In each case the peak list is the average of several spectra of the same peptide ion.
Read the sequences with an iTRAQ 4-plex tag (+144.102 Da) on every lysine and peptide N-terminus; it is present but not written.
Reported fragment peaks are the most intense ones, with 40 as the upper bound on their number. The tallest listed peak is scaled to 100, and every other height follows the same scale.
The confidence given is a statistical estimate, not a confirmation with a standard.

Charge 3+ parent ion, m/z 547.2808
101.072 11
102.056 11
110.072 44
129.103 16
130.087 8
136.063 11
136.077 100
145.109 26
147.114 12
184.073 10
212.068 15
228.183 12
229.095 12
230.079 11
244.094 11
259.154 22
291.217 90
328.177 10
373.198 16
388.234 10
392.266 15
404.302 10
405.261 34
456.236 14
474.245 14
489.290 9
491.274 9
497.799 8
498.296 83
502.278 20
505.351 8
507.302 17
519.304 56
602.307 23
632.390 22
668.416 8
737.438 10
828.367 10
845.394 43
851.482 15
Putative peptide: NNTQQDYLNNK, secure
Elemental formula: C63[13C]6H110N20[15N]2O24
Calculated monoisotopic mass: 1638.8205 Da
Residues the ladder does not order: Q5-D6
Ion assignments: 291.217 (y1) | 405.261 (y2) | 519.304 (y3) | 632.390 (y4) | 259.154 (b1) | 373.198 (b2) | 474.245 (b3) | 602.307 (b4) | 845.394 (b6) | 388.234 (y2-NH3) | 502.278 (y3-NH3) | 456.236 (b3-H2O) | 828.367 (b6-NH3) | 229.095 (NN internal) | 244.094 (QD internal) | 101.072 (immonium Q) | 136.077 (immonium Y) | 145.109 (intact tag)

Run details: Sample organism: Plasmodium falciparum. The data were collected using HCD fragmentation.